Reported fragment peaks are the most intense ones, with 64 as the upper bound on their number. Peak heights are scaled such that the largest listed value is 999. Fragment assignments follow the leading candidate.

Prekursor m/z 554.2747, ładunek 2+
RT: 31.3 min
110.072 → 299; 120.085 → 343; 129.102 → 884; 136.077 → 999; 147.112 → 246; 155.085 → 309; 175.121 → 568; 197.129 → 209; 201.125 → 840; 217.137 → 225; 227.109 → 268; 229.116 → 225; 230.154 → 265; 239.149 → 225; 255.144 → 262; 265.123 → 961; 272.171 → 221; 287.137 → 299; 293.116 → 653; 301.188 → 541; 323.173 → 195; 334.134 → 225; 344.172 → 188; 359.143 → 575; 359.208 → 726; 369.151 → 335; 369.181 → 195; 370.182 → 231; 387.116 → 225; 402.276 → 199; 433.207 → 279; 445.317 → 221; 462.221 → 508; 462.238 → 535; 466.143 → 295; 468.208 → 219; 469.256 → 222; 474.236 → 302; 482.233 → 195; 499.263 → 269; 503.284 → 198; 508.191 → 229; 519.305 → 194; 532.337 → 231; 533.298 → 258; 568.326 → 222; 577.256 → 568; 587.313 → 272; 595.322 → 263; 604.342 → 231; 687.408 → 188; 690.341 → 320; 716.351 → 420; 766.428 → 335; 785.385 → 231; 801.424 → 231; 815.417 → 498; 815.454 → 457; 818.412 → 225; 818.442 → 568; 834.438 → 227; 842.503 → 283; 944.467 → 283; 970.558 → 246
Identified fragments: 175.121 = y1 +R; 272.171 = y2 +P; 359.208 = y3 +S; 474.236 = y4 +D; 587.313 = y5 +L; 716.351 = y6 +E; 815.417 = y7 +V; 944.467 = y8 +E; 293.116 = b2 +YE; 255.144 = y2-NH3; 265.123 = a2; 136.077 = Y immonium
Best candidate: YEVELDSPR (prob. 0.90)
Mods: none
Calculated mass: 1106.5244 Da
Precursor mass error: +9.4 ppm
Matched intensity: 28%
Bonds covered: 8 of 8
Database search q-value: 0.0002
Protein match: Coiled-coil domain-containing protein 158 (Ccdc158, Q8CDI6)
Organism: Mus musculus
Precursor neutral mass: 1106.535 Da
Order not shown by the fragments: none

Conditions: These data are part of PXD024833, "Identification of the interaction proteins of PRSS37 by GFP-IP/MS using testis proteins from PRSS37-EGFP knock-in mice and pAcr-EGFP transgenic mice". Organism: Mus musculus. Testis lysates immunoprecipitated with anti-GFP mAb magnetic beads; SDS elution, TCA precipitation, reduction/alkylation, trypsin digestion; nanoLC C18 90 min gradient on TripleTOF 5600, IDA mode. Sample details: material: testis; genotype: PRSS37-EGFP knock-in heterozygous; extract: anti-GFP immunoprecipitation. Proteolysis: trypsin. What were the spectra measured on? TripleTOF 5600.